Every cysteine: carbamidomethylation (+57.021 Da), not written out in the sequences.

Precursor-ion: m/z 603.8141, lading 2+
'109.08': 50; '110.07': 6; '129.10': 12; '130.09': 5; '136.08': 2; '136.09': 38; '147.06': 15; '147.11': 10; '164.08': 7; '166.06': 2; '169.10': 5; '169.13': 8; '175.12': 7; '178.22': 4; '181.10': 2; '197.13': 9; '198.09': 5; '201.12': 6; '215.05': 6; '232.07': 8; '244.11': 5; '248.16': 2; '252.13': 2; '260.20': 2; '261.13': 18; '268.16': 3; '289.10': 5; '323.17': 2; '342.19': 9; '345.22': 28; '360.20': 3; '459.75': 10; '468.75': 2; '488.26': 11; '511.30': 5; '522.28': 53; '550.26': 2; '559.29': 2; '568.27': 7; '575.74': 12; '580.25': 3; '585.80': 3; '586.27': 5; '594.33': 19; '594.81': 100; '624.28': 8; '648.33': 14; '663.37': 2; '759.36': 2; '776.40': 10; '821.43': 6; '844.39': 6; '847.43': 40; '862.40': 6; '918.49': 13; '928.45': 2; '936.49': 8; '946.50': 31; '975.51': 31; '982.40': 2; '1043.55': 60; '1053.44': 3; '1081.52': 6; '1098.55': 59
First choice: [+26.0157]-HPVAQSTDGIR, leaning, 65%
Precursor neutral mass: 1205.614 Da
Labelled peaks:
110.07  immonium H
136.09  a1
164.08  b1
169.13  PV-CO internal
175.12  y1
197.13  PV internal
261.13  b2
268.16  PVA internal
342.19  b3-H2O
345.22  y3
360.20  b3
522.28  y10^2
559.29  b5
594.81  p-H2O^2
648.33  y6
759.36  y7-NH3
776.40  y7
844.39  b8-H2O
847.43  y8
862.40  b8
946.50  y9
1043.55  y10

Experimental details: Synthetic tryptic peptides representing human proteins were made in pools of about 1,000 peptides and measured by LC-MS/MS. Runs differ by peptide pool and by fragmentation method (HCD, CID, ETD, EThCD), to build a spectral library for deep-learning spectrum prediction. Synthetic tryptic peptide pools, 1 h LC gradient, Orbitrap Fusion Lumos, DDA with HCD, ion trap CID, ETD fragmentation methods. Sample details: run type: standard; material: synthetic tryptic peptide pool. Method used for fragmentation: HCD. Material: synthetic peptides.